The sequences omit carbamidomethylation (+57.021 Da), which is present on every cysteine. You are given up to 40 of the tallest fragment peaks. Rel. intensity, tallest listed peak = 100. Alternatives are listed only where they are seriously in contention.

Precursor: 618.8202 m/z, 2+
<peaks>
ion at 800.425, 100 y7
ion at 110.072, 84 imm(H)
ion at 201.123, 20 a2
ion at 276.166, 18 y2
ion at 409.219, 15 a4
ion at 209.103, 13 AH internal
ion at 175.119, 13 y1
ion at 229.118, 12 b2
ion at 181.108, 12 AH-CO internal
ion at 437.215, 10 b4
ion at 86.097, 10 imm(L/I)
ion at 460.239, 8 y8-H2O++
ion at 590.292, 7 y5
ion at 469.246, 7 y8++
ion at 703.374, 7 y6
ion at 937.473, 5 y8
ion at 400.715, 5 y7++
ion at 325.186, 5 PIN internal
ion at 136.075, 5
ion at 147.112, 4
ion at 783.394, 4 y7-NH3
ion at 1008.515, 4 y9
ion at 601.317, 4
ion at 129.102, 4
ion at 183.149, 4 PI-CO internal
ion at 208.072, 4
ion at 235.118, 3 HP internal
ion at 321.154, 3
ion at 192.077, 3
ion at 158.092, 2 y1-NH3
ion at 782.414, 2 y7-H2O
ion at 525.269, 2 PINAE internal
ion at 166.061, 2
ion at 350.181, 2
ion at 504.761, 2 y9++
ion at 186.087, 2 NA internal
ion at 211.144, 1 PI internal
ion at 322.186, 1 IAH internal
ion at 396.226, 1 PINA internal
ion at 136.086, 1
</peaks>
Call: DIAHPINAETR
ID confidence: 0.99
Runners-up: none
PTMs: none; Monoisotopic mass: 1235.6258 Da; Explained intensity: 92%; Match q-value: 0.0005; Measured neutral mass: 1235.626 Da

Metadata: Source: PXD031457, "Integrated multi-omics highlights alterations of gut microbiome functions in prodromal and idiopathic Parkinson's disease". Recorded for this sample: organism: human gut metagenome; material: feces; clinical group: idiopathic REM sleep behaviour disorder. Peptides were generated by digestion with trypsin. Measured on Q Exactive HF.